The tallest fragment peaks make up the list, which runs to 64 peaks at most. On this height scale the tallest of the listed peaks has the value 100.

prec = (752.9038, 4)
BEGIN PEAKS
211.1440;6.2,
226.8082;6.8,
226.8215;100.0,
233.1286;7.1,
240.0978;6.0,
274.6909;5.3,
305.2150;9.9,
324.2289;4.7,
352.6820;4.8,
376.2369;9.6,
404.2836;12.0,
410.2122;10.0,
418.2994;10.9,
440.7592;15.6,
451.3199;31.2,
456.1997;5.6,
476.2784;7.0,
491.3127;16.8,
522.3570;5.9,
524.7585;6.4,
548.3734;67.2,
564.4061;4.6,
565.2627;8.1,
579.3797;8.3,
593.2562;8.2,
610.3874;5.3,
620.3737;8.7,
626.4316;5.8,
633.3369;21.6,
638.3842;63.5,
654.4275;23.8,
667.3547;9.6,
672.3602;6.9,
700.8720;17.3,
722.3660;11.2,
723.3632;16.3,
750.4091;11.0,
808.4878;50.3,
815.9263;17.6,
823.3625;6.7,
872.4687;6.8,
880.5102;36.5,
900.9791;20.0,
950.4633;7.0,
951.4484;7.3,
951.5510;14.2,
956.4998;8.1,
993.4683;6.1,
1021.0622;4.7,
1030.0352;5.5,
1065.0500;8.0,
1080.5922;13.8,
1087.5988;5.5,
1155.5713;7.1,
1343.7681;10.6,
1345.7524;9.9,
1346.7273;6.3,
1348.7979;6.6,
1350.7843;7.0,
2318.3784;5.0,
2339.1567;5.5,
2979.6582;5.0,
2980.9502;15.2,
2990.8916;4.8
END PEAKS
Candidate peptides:
  (+304.21)-VSFIEAEQGLMVGHNFHPYPK(+304.21)	99%
Formula: C127[13C]14H212N30[15N]4O36S
Theoretical neutral mass: 3007.5875 Da
Precursor error: -0.5 ppm
Bonds covered: 15 of 20
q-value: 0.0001
Taxon: Bdellovibrio bacteriovorus
Order not shown by the fragments: I4-E5, H14-H17, P18-Y19
Peak assignments:
274.69	y2^2+
305.22	whole tag
404.28	b1
451.32	y1
456.20	int(GHNF)
491.31	b2
548.37	y2
610.39	a3
620.37	b3-H2O
638.38	b3
672.36	y8^2+
700.87	y9^2+
750.41	y10^2+
808.49	y4
815.93	y11^2+
872.47	y12^2+
880.51	b5
900.98	y13^2+
951.55	b6
956.50	y14-NH3^2+
1065.05	y16^2+
1080.59	b7

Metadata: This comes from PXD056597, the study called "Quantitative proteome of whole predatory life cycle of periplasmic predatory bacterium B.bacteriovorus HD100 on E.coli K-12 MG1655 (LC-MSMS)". The biological source of the sample is Bdellovibrio bacteriovorus HD100. Experimental condition: strain: HD100 and K-12 MG1655; material: cell pellet; genotype: wild type; medium: Ca/HEPES buffer. Protein digestion was performed with trypsin. The mass spectrometer used for acquisition was Orbitrap Fusion Lumos.